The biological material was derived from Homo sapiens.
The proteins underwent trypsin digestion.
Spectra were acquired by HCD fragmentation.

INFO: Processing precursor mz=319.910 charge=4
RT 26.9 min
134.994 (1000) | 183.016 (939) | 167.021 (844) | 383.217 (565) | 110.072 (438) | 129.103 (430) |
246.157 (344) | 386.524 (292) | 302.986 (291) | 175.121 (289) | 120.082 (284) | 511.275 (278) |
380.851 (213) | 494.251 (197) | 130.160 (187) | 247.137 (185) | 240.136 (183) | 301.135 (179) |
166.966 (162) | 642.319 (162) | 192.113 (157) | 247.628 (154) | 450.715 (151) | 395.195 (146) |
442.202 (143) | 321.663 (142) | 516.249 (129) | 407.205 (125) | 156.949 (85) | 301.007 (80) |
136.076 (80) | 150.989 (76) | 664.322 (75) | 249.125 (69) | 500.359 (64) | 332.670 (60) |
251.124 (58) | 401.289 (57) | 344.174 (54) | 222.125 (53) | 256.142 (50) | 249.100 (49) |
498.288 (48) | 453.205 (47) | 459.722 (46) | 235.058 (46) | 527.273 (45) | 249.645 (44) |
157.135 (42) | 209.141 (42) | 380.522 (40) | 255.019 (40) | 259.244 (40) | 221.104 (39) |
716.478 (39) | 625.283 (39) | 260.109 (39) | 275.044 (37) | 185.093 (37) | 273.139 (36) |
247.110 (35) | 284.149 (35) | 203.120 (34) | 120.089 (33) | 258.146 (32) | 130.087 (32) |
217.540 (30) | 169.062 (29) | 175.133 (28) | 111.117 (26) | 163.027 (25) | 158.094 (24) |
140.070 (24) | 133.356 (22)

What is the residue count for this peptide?
Residues: 10.

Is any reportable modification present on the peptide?
No, nothing to report.

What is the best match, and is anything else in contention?
TEKEFMQHAR
Reliability: 99%
Alternatives: none found

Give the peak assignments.
110.072 immonium H, 120.082 immonium F, 158.094 y1-17, 175.121 y1, 192.113 y3^2, 246.157 y2, 247.628 y4-17^2, 256.142 y4^2, 321.663 y5^2, 383.217 y3, 395.195 y6^2, 450.715 y7-18^2, 459.722 y7^2, 494.251 y4-17, 511.275 y4, 625.283 y5-17, 642.319 y5

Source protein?
Large ribosomal subunit protein mL45 (MRPL45, Q9BRJ2), residues 52 to 61.

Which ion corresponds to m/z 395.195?
The peak at m/z 395.195 is assigned to y6^2, which represents the last 6 residues (FMQHAR), charge 2+.